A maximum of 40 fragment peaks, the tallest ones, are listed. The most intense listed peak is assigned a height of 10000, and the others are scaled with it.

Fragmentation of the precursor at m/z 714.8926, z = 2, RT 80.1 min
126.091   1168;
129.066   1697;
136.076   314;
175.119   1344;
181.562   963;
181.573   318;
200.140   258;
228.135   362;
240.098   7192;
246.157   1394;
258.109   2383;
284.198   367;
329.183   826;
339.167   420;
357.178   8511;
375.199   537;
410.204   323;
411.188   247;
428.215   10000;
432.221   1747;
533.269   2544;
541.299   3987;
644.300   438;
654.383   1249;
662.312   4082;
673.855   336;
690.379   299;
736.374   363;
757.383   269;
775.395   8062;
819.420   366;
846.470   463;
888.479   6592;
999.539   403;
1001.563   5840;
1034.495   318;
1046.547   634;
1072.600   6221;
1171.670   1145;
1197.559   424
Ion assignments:
175.12 y1
246.16 y2
375.20 y3
432.22 y4
533.27 y5
662.31 y6
775.40 y7
888.48 y8
1001.56 y9
1072.60 y10
1171.67 y11
258.11 b2
357.18 b3
428.22 b4
541.30 b5
654.38 b6
644.30 y6-H2O
757.38 y7-H2O
240.10 b2-H2O
339.17 b3-H2O
410.20 b4-H2O
411.19 b4-NH3
329.18 a3
200.14 QV-CO internal
228.14 QV internal
284.20 VAL internal
Call: [Acetyl]-SQVALILETGEAR
Conf.: 90%
Other contenders: none in contention
Chemical formula: C61H105N17O22 | Calculated mass: 1427.7620 Da | Mass error: +6.0 ppm | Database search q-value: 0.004 | Protein: Glutamate synthase [NADH] (GLT1, Q12680) | Residues: 707-719 | Residues the ladder does not order: S1-Q2

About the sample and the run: Organism of origin: Saccharomyces cerevisiae. Enzyme: trypsin. MS/MS on Orbitrap Eclipse, fragmentation by HCD.